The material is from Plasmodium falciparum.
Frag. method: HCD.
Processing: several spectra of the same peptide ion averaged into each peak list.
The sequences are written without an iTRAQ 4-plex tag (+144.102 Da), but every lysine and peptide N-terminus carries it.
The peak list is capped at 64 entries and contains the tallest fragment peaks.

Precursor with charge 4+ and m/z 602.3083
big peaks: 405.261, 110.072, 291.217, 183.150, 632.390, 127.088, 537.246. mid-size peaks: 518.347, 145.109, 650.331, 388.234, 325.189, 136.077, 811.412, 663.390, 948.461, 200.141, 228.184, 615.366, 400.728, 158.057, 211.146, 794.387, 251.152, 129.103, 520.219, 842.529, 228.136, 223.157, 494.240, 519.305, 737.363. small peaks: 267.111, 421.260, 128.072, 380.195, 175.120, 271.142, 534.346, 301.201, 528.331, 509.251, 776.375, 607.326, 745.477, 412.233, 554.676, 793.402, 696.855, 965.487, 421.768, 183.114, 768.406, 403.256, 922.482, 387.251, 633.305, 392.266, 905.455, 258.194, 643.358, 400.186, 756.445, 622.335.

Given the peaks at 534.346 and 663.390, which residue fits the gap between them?
Peak-to-peak difference 129.044; matches glutamate (E), residue mass 129.043.

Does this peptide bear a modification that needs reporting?
None.

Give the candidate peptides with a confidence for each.
IYIEHIYNSDHMNINNK
Reliability: 0.99

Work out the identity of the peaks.
110.07 is Imm-H, 136.08 is Imm-Y, 145.11 is cleaved tag, 258.19 is b1, 291.22 is y1, 380.20 is int IEH, 387.25 is y2-H2O, 388.23 is y2-NH3, 400.73 is b5²⁺, 405.26 is y2, 421.26 is b2, 519.31 is y3, 534.35 is b3, 615.37 is y4-NH3, 632.39 is y4, 663.39 is b4, 696.86 is b10²⁺

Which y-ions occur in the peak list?
y1, y2, y3 and y4.